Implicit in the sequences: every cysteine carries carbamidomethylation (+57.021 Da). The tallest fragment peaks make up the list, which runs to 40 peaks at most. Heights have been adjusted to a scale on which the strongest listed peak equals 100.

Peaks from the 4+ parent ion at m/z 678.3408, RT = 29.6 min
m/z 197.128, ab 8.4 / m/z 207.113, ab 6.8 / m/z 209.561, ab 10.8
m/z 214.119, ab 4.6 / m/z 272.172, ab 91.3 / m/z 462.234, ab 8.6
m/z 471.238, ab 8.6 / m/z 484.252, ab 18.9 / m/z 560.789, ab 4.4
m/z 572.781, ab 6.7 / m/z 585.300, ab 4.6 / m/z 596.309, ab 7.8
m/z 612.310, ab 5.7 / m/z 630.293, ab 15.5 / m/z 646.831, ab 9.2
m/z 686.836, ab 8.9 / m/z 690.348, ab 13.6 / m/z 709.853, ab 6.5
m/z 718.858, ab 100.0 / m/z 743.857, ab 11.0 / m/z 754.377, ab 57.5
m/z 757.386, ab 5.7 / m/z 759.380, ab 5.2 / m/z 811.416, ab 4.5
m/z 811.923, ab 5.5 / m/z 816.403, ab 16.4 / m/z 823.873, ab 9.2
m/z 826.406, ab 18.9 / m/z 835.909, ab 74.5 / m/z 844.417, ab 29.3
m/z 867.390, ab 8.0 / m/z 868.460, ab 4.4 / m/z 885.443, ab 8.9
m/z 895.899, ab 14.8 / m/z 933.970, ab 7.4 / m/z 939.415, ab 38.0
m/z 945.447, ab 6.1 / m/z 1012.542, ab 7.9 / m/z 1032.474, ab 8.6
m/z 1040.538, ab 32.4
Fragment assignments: y11++ at 560.79, y12++ at 596.31, y13++ at 646.83, y14++ at 690.35, y15++ at 718.86, y16++ at 754.38, y17++ at 835.91, y18++ at 885.44, y19++ at 933.97, b5+ at 585.30, b7+ at 757.39, b8+ at 844.42, b9++ at 471.24, b10+ at 1040.54, b14++ at 709.85, b8-H2O+ at 826.41, b9-H2O++ at 462.23, a10+ at 1012.54, internal PV at 197.13
Putative peptide: ELARN[+0.9840]TASPVYAGSTAESLRGTSAGSR
Match confidence: strong
Alternatives: nothing close
Modifications: deamidation on N5
Calculated monoisotopic mass: 2709.3318 Da
Explained intensity: 58%
Backbone bonds with an ion: 11 of 26
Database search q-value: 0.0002
Protein: Phycobilisome 32.1 kDa linker polypeptide, phycocyanin-associated, rod 2 (cpcC2, P73204)
Neutral mass: 2709.334 Da

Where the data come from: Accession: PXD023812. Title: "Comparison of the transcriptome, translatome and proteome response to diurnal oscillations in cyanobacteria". This one is from Synechocystis sp. PCC 6803 substr. GT-I. Experimental condition: strain: PCC 6803 substrain GT-I; material: cells; medium: BG-11; setting: turbidostat photobioreactor, artificial day-night light regime, 7% CO2. The proteins were cleaved with trypsin. These are HCD spectra acquired on Q Exactive HF.